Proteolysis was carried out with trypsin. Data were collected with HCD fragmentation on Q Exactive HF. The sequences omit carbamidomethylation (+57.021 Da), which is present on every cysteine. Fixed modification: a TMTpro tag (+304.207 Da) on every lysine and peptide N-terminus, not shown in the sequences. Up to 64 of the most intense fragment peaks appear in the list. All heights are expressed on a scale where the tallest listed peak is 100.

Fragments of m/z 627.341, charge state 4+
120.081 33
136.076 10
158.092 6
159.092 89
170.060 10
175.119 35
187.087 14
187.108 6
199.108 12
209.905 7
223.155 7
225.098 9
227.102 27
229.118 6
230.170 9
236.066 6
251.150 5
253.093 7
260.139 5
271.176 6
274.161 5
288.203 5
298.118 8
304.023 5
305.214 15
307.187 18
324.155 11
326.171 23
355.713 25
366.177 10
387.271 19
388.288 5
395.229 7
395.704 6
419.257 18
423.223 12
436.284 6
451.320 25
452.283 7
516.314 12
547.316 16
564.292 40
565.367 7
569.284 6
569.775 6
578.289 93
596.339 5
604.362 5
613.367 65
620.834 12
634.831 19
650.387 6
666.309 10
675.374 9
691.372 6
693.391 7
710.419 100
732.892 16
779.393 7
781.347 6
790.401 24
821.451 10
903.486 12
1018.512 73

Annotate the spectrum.
175.119 (y1 +R) | 288.203 (y2 +I) | 387.271 (y3 +V) | 516.314 (y4 +E) | 613.367 (y5 +P) | 307.187 (y5^2) | 710.419 (y6 +P) | 355.713 (y6^2) | 419.257 (b1 +N) | 547.316 (b2 +Q) | 675.374 (b3 +Q) | 790.401 (b4 +D) | 903.486 (b5 +L) | 1018.512 (b6 +D) | 578.289 (b7^2 +H) | 634.831 (b8^2 +I) | 691.372 (b9^2 +L) | 158.092 (y1-17) | 271.176 (y2-17) | 596.339 (y5-17) | 693.391 (y6-17) | 821.451 (y7-17) | 569.284 (b7-18^2) | 569.775 (b7-17^2) | 732.892 (b10-18^2) | 199.108 (internal PE-28) | 223.155 (internal HI-28) | 225.098 (internal DH-28) | 227.102 (internal PE) | 229.118 (internal DL) | 251.150 (internal HI) | 253.093 (internal DH) | 324.155 (internal PPE) | 326.171 (internal PEV) | 366.177 (internal LDH) | 423.223 (internal PPEV) | 159.092 (imm W) | 305.214 (intact tag)

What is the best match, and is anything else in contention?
{"NQQDLDHILTWQPPEVIR": "99%"}

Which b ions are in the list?
b1, b2, b3, b4, b5, b6, b7, b8 and b9.